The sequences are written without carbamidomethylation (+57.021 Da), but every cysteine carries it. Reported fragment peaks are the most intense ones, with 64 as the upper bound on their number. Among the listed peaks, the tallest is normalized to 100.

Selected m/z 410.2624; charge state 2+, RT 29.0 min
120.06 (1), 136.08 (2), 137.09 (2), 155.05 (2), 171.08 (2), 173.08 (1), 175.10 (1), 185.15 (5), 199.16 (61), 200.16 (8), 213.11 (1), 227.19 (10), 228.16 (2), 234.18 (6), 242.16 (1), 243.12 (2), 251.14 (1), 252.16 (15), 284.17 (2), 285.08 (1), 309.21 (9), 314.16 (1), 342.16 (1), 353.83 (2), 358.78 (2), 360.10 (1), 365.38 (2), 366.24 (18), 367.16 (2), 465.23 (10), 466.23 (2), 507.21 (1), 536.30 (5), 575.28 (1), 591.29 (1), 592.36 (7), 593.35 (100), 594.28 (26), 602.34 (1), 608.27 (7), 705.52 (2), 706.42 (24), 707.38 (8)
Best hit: ILQVNPK[Label:13C(6)15N(2)]
Match probability: 99%
Modifications: a heavy SILAC label on K7 | Calculated monoisotopic mass: 818.5105 Da | Error: -0.4 ppm | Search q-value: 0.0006 | From protein: Serine/threonine-protein kinase VHS1 (VHS1, Q03785) | Position in protein: 312-318 | Protein's organism: Saccharomyces cerevisiae | Observed mass: 818.510 Da | Stretches of unproven order: none
Matched peaks: 593.35 [y5], 199.16 [a2], 594.28 [y5 isotope], 706.42 [y6], 366.24 [y3], 252.16 [y2], 465.23 [y4], 227.19 [b2], 707.38 [y6 isotope], 234.18 [y2-18], 137.09 [y1-18], 155.05 [y1], 367.16 [y3 isotope], 466.23 [y4 isotope]

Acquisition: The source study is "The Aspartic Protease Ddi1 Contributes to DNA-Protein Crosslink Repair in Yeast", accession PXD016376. In terms of species, the sample is from Saccharomyces cerevisiae. Proteins were proteolysed with trypsin. Instrument: Orbitrap Fusion (fragmentation by HCD). Low-resolution MS/MS; allow 0.5 m/z on fragment masses.